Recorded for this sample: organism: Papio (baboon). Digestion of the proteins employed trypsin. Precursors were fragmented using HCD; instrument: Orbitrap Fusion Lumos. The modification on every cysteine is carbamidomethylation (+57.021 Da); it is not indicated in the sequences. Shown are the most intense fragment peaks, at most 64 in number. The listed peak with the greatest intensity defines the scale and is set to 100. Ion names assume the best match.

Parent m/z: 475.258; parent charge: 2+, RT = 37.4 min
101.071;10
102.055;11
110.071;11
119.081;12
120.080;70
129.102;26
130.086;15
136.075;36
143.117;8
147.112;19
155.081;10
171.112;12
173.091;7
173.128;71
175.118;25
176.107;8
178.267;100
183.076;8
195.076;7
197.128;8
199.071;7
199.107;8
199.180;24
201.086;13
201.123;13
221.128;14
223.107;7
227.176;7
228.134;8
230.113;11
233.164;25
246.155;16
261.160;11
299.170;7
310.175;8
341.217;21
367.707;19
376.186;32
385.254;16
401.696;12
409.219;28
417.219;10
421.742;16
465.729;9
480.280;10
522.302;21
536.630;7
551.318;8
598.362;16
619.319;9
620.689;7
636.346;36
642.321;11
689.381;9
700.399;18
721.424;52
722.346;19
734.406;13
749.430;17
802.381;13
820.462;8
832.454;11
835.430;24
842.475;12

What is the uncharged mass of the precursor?
Computed: 948.501 Da. Method: (m/z − 1.00728) × 2.

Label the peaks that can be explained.
102.055 a1, 136.075 imm. Y, 173.091 a2, 175.118 y1, 183.076 b2-18, 201.086 b2, 246.155 y2, 299.170 int ALN, 341.217 int LNI, 409.219 y3, 522.302 y4, 619.319 y5-17, 636.346 y5, 749.430 y6, 820.462 y7

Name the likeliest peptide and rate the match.
EALNIYAR (confident)

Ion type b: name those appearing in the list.
b2.